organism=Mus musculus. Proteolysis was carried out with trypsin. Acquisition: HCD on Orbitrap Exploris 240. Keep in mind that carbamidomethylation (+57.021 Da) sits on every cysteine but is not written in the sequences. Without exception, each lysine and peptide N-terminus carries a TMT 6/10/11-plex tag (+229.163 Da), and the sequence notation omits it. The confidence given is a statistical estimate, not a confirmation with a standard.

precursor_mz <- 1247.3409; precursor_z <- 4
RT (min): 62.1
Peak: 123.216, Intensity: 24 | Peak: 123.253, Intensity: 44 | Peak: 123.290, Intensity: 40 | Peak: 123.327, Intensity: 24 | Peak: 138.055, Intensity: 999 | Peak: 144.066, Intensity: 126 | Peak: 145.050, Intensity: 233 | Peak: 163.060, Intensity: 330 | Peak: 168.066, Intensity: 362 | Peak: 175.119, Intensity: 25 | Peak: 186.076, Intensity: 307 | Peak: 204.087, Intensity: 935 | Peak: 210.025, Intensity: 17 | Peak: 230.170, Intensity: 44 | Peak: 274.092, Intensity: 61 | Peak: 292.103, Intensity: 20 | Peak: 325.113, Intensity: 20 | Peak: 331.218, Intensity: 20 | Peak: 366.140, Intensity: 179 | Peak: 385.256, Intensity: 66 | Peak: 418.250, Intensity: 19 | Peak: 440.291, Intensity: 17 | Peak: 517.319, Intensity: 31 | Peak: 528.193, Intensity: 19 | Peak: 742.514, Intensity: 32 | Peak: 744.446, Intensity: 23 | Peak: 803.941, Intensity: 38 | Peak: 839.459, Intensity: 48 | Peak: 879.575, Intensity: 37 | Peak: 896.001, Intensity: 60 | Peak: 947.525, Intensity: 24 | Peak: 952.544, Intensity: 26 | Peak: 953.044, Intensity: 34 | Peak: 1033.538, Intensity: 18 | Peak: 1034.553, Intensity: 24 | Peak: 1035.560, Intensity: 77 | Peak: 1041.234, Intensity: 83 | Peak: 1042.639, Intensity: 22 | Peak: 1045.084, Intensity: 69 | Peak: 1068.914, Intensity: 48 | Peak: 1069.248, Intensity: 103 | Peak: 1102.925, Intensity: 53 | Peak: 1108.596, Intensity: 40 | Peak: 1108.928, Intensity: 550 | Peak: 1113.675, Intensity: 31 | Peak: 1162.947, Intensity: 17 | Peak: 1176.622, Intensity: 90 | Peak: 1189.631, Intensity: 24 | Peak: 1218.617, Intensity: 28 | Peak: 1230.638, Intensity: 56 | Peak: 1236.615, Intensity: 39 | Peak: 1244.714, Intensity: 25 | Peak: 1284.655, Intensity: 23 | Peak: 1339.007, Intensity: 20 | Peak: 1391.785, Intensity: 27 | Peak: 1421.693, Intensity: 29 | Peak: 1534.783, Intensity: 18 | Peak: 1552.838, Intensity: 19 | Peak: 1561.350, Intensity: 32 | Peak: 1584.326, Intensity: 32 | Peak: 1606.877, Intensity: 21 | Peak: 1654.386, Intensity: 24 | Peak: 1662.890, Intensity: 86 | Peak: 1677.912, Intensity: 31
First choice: TSVNLSSDGQIIASQFMAYHKPLR plus an N-glycan near 1865 Da; its composition is open (strong)
Precursor neutral mass: 4985.334 Da
Explained peaks: ox HexNAc fragment at 138.055, ox HexNAc fragment at 144.066, ox HexNAc-2H2O at 168.066, y1+ at 175.119, ox HexNAc-H2O at 186.076, ox HexNAc at 204.087, intact tag at 230.170, b1+ at 331.218, ox HexHexNAc at 366.140, y3+ at 385.256, b2+ at 418.250, y5++ at 440.291, b3+ at 517.319, ox Hex2HexNAc at 528.193, y4+ at 742.514, b5+ at 744.446, y11++ at 803.941, y12++ at 839.459, y5+ at 879.575, y13++ at 896.001, y14++ at 952.544, y14++ iso1 at 953.044, b8+ at 1033.538, Y0+++ at 1041.234, y6+ at 1042.639, y16++ at 1045.084, Y1+++ at 1108.928, y7+ at 1113.675, Y2+++ at 1176.622, y19++ at 1189.631, b10+ at 1218.617, Y3+++ at 1230.638, y8+ at 1244.714, Y4+++ at 1284.655, y9+ at 1391.785, Y0++ at 1561.350, y11+ at 1606.877, Y1++ at 1662.890, y12+ at 1677.912